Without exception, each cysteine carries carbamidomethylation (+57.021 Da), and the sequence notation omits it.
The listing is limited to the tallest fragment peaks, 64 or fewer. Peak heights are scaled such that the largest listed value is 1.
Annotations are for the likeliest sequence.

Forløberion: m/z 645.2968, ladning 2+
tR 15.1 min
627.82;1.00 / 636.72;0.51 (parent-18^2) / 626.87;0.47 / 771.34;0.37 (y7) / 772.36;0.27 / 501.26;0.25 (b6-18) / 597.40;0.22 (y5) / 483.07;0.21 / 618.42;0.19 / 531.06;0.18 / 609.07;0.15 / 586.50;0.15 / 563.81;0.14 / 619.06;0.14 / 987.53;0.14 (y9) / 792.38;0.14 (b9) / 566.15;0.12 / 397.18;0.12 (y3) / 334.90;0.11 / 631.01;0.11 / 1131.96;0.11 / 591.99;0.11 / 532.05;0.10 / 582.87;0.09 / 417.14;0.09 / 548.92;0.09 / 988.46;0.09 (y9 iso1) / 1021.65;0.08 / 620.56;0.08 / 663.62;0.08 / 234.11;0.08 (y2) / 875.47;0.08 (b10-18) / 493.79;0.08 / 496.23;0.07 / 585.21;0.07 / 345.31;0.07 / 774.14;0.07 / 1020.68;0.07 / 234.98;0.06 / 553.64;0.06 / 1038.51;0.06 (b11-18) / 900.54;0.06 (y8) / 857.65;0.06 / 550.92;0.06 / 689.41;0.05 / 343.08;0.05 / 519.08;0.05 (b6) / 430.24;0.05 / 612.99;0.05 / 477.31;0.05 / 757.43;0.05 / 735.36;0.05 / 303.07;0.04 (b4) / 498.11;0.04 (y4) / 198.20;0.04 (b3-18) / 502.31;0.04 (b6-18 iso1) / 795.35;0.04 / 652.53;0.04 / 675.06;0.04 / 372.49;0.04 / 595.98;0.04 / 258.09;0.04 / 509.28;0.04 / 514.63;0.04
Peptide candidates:
1) ASGSSESSVTYSK	very strong
Modified residues: none | Intensity explained: 30% | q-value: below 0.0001 | Protein: Protein-export membrane protein SecF (secF, U1GIY6) | Residues: 145-157 | Taxon: Cutibacterium granulosum

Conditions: Species: Cutibacterium granulosum DSM 20700. Proteins were digested with trypsin. Instrument = Orbitrap Fusion Lumos; fragmentation = CID. MS2 resolution: low (0.5 m/z tolerance).